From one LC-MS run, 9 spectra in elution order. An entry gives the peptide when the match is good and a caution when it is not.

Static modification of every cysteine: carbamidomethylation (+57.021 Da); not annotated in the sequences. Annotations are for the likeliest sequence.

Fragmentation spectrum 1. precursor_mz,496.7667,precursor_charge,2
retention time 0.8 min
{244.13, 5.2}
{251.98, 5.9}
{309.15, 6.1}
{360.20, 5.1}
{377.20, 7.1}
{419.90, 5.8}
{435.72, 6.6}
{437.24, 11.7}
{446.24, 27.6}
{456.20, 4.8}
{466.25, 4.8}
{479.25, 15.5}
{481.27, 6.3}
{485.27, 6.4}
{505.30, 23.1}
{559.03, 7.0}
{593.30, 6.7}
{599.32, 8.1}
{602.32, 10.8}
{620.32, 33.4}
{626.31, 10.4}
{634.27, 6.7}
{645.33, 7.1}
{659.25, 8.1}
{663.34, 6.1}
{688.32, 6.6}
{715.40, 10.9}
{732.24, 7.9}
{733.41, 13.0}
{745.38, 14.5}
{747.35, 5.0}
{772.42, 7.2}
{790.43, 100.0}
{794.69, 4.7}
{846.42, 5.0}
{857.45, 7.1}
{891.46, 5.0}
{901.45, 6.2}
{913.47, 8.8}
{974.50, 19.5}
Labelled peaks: y3 = 377.20, y4 = 505.30, y5 = 620.32, y6 = 733.41, y7 = 790.43, y8++ = 446.24, b8 = 846.42, y5-H2O = 602.32, y6-H2O = 715.40, y7-H2O = 772.42, y8-H2O++ = 437.24, int DK = 244.13
Rank 1: TTGIDKTEK
Estimated probability: 80%
Close rivals: TTGLDKTEK (confidence 15%)
Precursor neutral mass: 991.519 Da

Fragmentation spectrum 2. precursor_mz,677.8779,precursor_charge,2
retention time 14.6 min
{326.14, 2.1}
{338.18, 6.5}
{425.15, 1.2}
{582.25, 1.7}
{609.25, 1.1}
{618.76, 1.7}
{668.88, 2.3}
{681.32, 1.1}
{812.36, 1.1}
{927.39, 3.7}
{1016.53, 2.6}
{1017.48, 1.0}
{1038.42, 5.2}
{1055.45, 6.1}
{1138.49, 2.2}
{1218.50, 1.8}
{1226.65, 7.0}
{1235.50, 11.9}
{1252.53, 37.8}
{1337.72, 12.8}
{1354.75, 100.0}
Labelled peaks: y10 = 1016.53, y12 = 1226.65, precursor-H2O++ = 668.88, precursor = 1354.75
Rank 1: KPINQSEAIAAGR
Estimated probability: 60%
Precursor neutral mass: 1353.741 Da

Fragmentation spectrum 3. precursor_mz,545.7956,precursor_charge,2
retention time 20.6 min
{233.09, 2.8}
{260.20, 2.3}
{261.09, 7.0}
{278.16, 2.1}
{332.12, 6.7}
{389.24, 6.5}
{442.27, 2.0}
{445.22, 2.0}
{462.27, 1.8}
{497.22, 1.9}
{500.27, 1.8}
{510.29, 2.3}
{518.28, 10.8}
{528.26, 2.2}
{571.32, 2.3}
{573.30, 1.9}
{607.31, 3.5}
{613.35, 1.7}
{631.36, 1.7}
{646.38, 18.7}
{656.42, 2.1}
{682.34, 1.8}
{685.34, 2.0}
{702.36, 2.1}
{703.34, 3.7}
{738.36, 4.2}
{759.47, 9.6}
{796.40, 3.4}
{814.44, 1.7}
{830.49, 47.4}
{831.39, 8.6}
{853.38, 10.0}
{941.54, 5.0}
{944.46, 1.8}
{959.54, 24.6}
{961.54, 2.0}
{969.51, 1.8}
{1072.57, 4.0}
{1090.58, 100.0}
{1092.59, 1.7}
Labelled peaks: y2 = 260.20, y3 = 389.24, y4 = 518.28, y5 = 646.38, y6 = 759.47, y7 = 830.49, y8 = 959.54, b2 = 261.09, b4 = 445.22, b5 = 573.30, b6 = 702.36, b7 = 831.39, b8 = 944.46, y4-H2O = 500.27, y8-H2O = 941.54, a2 = 233.09, precursor = 1090.58, int EALK = 442.27
Rank 1: MEALKEELK
Estimated probability: 99%
Modifications: none
Molecular formula: C47H83N11O16S
Precursor mass error: +2.4 ppm
Explained intensity: 80%
Protein: Acyl carrier protein (BKM63_06440, A0A1J7BUY3)
Precursor neutral mass: 1089.577 Da

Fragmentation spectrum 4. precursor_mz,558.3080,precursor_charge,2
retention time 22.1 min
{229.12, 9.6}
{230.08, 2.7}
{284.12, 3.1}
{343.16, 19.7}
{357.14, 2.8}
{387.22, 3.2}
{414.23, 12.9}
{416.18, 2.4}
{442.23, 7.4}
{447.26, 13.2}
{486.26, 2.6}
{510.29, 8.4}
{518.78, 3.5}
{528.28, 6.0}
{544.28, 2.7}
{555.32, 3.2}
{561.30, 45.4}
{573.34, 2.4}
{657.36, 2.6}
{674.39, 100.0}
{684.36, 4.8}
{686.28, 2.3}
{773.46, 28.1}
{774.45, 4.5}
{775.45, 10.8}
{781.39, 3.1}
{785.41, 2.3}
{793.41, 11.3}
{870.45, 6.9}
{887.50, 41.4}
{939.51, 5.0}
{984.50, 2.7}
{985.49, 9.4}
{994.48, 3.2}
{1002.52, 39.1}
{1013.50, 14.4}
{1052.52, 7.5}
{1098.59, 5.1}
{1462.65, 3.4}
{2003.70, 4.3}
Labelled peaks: y5 = 447.26, y6 = 561.30, y7 = 674.39, y8 = 773.46, y9 = 887.50, y10 = 1002.52, b2 = 229.12, b3 = 343.16, b4 = 442.23, b5 = 555.32, b9 = 870.45, y6-NH3 = 544.28, y7-NH3 = 657.36, y10-H2O = 984.50, y10-NH3 = 985.49, a4 = 414.23, int DN = 230.08
Rank 1: IDNVINSGGVK
Estimated probability: 99%
Modifications: none
Molecular formula: C47H82N14O17
Precursor mass error: +2.9 ppm
Explained intensity: 75%
Precursor neutral mass: 1114.601 Da

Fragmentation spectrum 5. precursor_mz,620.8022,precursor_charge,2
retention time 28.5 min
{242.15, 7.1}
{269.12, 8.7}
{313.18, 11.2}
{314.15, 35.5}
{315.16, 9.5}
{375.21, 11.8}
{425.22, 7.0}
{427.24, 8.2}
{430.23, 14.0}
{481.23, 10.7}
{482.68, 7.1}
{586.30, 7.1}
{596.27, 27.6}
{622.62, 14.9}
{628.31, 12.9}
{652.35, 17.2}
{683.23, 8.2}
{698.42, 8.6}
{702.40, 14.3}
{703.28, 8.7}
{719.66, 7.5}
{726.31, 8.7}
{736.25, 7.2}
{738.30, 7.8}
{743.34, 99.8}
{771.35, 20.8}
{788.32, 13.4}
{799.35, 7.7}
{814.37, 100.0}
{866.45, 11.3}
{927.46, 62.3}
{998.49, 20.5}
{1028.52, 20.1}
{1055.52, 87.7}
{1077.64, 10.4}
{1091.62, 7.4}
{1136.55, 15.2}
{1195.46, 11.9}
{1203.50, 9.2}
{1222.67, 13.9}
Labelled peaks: y5 = 596.27, y6 = 743.34, y7 = 814.37, y8 = 927.46, y9 = 998.49, y10 = 1055.52, b4 = 314.15, b5 = 427.24, y6-NH3 = 726.31, b6-NH3 = 481.23, b7-NH3 = 628.31
Rank 1: NAGAIAFGDYNK
Estimated probability: 99%
Modifications: none
Molecular formula: C55H81N15O18
Precursor mass error: +1.2 ppm
Explained intensity: 60%
Protein: Dihydroorotase (SAMN05444388_105193, A0A1M5P0L5)
Precursor neutral mass: 1239.590 Da

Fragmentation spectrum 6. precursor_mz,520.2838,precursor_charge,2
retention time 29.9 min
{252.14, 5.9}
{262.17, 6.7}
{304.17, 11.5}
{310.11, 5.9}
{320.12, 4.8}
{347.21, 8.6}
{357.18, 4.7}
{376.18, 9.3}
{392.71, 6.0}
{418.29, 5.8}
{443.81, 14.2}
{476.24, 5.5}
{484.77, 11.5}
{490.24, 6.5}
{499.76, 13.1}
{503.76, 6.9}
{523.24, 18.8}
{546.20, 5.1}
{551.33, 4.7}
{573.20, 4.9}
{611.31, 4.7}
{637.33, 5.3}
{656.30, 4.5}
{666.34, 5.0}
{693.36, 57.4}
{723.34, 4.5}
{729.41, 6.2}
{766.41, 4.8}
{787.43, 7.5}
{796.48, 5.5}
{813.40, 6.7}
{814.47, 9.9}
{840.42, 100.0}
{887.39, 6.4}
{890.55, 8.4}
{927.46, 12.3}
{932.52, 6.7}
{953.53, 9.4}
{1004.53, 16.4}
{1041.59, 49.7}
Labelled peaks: y4 = 376.18, y5 = 523.24, y7 = 693.36, y8 = 840.42, y9++ = 484.77, b3 = 347.21
Rank 1: AKFGIFGDGK
Estimated probability: 99%
Modifications: none
Molecular formula: C49H74N12O13
Precursor mass error: +3.1 ppm
Explained intensity: 42%
Precursor neutral mass: 1038.553 Da

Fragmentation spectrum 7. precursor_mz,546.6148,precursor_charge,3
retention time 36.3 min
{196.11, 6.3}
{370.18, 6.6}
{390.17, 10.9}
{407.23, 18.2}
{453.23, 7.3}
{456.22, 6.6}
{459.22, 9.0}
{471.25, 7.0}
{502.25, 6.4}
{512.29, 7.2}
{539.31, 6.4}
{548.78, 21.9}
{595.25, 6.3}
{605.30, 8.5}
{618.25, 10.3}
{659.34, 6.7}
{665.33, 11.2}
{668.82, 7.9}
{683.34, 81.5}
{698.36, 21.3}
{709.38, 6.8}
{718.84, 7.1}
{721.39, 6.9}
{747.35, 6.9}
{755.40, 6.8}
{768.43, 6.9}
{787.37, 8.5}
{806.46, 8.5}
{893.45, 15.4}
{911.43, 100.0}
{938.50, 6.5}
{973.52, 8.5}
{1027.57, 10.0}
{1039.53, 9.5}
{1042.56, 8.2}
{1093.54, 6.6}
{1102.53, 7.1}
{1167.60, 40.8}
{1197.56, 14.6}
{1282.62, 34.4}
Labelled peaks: y5 = 683.34, y7 = 911.43, y7++ = 456.22, y8 = 1039.53, y9++ = 548.78, y10 = 1167.60, y11 = 1282.62, y12++ = 698.36, b4 = 471.25, y5-H2O = 665.33, b4-H2O = 453.23, b7-H2O = 709.38, int PEY = 390.17
Rank 1: ELLDAGKPMPEYFK
Estimated probability: 99%
Modifications: none
Molecular formula: C76H116N16O22S
Precursor mass error: +3.3 ppm
Explained intensity: 61%
Protein: Fumarate hydratase class I (SAMN05444388_10878, A0A1M5RAY2)
Precursor neutral mass: 1636.823 Da

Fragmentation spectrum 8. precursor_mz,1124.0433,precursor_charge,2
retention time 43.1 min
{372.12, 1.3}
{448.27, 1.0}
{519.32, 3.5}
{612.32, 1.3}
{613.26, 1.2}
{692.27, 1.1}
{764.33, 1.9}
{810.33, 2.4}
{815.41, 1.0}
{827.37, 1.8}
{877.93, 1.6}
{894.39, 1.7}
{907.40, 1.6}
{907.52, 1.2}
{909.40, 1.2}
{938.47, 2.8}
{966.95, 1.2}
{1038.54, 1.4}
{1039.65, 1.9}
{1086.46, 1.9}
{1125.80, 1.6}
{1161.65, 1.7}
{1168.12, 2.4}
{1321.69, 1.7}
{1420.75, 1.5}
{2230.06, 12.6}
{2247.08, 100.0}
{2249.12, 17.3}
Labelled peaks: y4 = 448.27, y5 = 519.32, y12 = 1161.65, y13 = 1321.69, y14 = 1420.75, y18++ = 938.47, b8 = 827.37, b10 = 1086.46, b8-NH3 = 810.33, b9-NH3 = 909.40
Rank 1: GNEAQNNVVCANAAMAIATVTK
Estimated probability: 90%
Modifications: only the fixed ones
Molecular formula: C91H155N29O33S2
Precursor mass error: -2.8 ppm
Explained intensity: 11%
Protein: Anthranilate phosphoribosyltransferase (trpD, A5FA70)
Precursor neutral mass: 2246.072 Da

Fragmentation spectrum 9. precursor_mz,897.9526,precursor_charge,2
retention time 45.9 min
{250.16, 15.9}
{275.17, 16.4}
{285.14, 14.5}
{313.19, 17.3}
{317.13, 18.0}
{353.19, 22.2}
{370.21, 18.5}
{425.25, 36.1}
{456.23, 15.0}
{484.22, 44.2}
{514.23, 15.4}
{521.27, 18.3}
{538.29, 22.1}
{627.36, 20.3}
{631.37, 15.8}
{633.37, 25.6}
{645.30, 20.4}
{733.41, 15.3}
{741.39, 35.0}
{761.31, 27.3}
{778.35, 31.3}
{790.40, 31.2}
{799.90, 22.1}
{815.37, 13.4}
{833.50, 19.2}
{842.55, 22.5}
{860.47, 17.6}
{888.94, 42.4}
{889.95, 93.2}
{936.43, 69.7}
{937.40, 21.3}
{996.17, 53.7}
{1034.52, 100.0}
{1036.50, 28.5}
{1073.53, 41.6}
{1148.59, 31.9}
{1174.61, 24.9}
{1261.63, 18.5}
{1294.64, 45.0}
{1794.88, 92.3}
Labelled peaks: y3 = 275.17, y12 = 1294.64, b3 = 313.19, b4 = 370.21, b8 = 860.47, b12 = 1261.63, y6-NH3 = 645.30, b5-NH3 = 484.22, precursor-H2O++ = 888.94, precursor = 1794.88
Rank 1: QALGMFLVGTDQMQAGK
Estimated probability: 90%
Modifications: none
Molecular formula: C77H127N21O24S2
Precursor mass error: +5.7 ppm
Explained intensity: 27%
Protein: 3-hydroxyacyl-CoA dehydrogenase (SAMN05444388_102309, A0A1M5IZE1)
Precursor neutral mass: 1793.891 Da

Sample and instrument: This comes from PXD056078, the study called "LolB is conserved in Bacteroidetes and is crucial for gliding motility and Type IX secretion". The sample was prepared from Flavobacterium johnsoniae. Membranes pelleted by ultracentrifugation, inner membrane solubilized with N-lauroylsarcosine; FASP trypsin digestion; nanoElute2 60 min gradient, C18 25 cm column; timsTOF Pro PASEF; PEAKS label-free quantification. Protein digestion was performed with trypsin. Instrument | timsTOF Pro.